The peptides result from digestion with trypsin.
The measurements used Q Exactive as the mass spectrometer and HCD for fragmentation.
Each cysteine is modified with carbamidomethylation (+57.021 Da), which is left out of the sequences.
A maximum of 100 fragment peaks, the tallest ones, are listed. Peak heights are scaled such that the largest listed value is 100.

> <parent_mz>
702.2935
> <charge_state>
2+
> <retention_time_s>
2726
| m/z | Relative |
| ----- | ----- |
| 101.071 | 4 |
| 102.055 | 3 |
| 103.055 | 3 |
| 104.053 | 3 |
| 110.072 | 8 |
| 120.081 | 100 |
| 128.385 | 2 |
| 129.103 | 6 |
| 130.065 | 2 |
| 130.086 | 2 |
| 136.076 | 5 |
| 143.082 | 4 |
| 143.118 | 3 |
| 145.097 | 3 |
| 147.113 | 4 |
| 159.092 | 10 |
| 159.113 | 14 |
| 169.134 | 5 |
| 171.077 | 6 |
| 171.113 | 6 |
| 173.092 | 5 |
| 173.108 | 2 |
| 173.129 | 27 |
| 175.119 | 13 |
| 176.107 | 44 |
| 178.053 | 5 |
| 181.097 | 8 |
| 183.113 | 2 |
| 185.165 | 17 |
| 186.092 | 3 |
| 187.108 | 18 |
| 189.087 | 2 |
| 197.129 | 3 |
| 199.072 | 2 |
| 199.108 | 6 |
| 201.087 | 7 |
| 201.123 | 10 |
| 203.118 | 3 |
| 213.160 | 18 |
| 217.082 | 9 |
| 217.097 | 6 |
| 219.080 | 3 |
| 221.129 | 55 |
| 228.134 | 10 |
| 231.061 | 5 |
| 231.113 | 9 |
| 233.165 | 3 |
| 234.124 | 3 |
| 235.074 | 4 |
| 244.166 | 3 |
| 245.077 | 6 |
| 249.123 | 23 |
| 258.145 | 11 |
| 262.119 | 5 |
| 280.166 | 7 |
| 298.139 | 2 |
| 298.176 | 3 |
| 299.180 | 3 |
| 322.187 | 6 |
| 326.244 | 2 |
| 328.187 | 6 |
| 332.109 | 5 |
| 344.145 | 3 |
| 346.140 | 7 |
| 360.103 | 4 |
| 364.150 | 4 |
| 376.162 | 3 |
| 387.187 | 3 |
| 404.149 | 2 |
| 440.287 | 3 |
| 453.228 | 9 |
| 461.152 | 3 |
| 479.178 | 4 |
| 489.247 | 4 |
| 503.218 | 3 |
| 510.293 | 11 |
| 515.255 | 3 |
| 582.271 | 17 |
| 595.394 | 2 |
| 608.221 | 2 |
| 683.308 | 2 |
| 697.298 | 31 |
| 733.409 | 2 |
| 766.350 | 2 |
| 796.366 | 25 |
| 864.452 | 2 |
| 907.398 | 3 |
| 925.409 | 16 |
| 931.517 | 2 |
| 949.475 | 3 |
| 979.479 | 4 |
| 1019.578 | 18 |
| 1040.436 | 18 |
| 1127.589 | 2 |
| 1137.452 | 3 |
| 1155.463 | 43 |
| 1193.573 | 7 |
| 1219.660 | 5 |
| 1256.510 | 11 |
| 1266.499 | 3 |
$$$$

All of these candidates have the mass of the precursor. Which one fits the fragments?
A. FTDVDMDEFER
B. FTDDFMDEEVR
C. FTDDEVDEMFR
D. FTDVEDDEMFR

C fits best.

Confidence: 0.99
Fragment assignments:
immonium E 102.055
immonium M 104.053
immonium F 120.081
y(1) 175.119
int. TD-CO 189.087
int. TD-H2O 199.072
int. TD 217.082
a(2) 221.129
int. DD 231.061
b(2)-H2O 231.113
int. DE 245.077
b(2) 249.123
y(2) 322.187
int. TDD 332.109
int. DEV 344.145
b(3)-H2O 346.140
int. DDE 360.103
b(3) 364.150
y(3) 453.228
int. TDDE 461.152
b(4) 479.178
y(4) 582.271
b(5) 608.221
y(5) 697.298
y(6) 796.366
y(7)-H2O 907.398
y(7) 925.409
y(8) 1040.436
y(9)-H2O 1137.452
y(9) 1155.463
y(10) 1256.510